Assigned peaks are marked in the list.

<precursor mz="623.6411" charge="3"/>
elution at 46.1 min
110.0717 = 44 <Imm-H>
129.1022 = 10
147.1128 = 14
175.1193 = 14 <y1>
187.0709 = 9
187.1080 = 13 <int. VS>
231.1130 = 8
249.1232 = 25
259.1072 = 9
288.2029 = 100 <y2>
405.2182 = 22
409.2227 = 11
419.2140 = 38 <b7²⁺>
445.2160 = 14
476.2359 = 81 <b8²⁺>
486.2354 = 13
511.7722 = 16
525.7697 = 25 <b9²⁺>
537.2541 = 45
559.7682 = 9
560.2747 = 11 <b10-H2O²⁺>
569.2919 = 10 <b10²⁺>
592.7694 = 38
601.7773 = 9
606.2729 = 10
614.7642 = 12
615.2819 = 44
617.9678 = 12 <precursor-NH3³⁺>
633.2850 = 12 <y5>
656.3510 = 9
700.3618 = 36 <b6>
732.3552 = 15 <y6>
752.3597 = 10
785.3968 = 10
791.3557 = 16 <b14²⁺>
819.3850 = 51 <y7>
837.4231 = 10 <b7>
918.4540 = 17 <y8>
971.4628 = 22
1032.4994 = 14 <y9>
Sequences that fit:
  ERELTAHNVSVDDDIR 99%
PTMs: none | Chemical formula: C76H125N25O30 | Mass error: -0.5 ppm | Intensity explained: 58% | Cleavages seen: 8 of 15 | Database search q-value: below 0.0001 | Order not fixed by the main ion series: E1-A6

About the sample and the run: Organism of origin: Arabidopsis thaliana. Experimental condition: strain: Columbia-0; genotype: wild type. Protease for the digest: trypsin. How were the spectra acquired? On Q Exactive HF, using HCD.